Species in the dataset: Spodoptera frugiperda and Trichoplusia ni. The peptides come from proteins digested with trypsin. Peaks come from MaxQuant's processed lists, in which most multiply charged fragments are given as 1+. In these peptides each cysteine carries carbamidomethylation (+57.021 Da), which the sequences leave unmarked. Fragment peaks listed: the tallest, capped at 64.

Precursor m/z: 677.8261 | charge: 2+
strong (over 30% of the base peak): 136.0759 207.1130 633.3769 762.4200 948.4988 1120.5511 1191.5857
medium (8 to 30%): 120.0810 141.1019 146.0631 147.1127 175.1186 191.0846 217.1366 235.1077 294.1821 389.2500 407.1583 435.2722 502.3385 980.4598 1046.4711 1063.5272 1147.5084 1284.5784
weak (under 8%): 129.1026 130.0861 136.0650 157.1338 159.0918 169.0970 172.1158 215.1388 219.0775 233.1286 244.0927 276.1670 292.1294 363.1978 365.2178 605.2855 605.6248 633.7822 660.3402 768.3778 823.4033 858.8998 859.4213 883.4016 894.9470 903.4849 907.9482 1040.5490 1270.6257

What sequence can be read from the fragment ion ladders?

The precursor is at m/z 677.8261, its charge is 2+, and its neutral mass is 1353.638 Da.

y ladder, read from the C-terminal end, beginning with water plus a proton (19.018):
y1 175.1186: +156.1008 = R
y2 276.1670: +101.0484 = T
y3 389.2500: +113.0830 = L/I
y4 502.3385: +113.0885 = L/I
y5 633.3769: +131.0384 = M
y6 762.4200: +129.0431 = E
y7 948.4988: +186.0788 = W
y8 1063.5272: +115.0284 = D
y9 1120.5511: +57.0239 = G
y10 1191.5857: +71.0346 = A
How far from the last y ion to MH+? 163.06 = Y

For the b series, read from the N-terminus and start from a proton (1.007):
b2 235.1077: +234.1004 = a gap consistent with A + Y, or F + S, or H + P
b3 292.1294: +57.0217 = G
b4 407.1583: +115.0289 = D

The peptide in the match is YAGDWEMIITR, at 1353.639 Da by calculation. The masses do not tell L from I, so that choice is not read from the ladders.

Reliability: secure
Peak labels: y9 = 1120.55 | immonium Y = 136.08 | y7 = 948.50 | a2 = 207.11 | y10 = 1191.59 | y6 = 762.42 | y5 = 633.38 | b2 = 235.11 | y8 = 1063.53 | y3 = 389.25 | y1 = 175.12 | y4 = 502.34 | b4 = 407.16 | b3 = 292.13 | y2 = 276.17 | immonium W = 159.09 | int(AGD) = 244.09 | int(IT) = 215.14